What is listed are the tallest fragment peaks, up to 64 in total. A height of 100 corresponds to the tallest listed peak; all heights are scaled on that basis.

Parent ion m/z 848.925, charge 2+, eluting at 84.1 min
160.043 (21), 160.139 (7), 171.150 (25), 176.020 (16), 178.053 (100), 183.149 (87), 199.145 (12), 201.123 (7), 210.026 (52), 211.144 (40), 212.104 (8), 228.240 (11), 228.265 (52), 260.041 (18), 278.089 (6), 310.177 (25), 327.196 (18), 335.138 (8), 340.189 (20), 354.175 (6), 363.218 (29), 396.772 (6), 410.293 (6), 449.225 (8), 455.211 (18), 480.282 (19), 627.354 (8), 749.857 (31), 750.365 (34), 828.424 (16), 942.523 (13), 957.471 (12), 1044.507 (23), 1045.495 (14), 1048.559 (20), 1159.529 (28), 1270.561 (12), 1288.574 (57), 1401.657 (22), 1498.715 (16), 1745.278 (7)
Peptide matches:
* VVPLEDSESNFGLYK, confident, 99%
Elemental formula: C77H117N17O26 | Calculated monoisotopic mass: 1695.8356 Da | Explained intensity: 38% | Bonds covered: 10 of 14 | Protein: 6-phosphogluconolactonase (LOC112454532, A0A6J1PR63) | Location: 72-86 | Precursor neutral mass: 1695.835 Da | Residues whose order the peaks leave open: S9-N10, G12-L13, Y14-K15
Ions assigned:
a2	171.150
b2	199.145
y2	310.177
internal PLE	340.189
y4	480.282
y5	627.354
y13++	749.857
y13++ 13C	750.365
y7	828.424
y8	957.471
y9	1044.507
y10	1159.529
y11-H2O	1270.561
y11	1288.574
y12	1401.657
y13	1498.715

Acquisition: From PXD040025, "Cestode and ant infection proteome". The biological source of the sample is Temnothorax nylanderi. The study asks how the cestode Anomotaenia brevis changes its ant intermediate host Temnothorax nylanderi, which lives longer and changes behaviour and colour when infected. Haemolymph proteomes of infected ants and uninfected ants were compared to find parasite-secreted proteins and shifts in host proteins. The proteins were cleaved with trypsin. How were the spectra acquired? On Q Exactive HF, using HCD.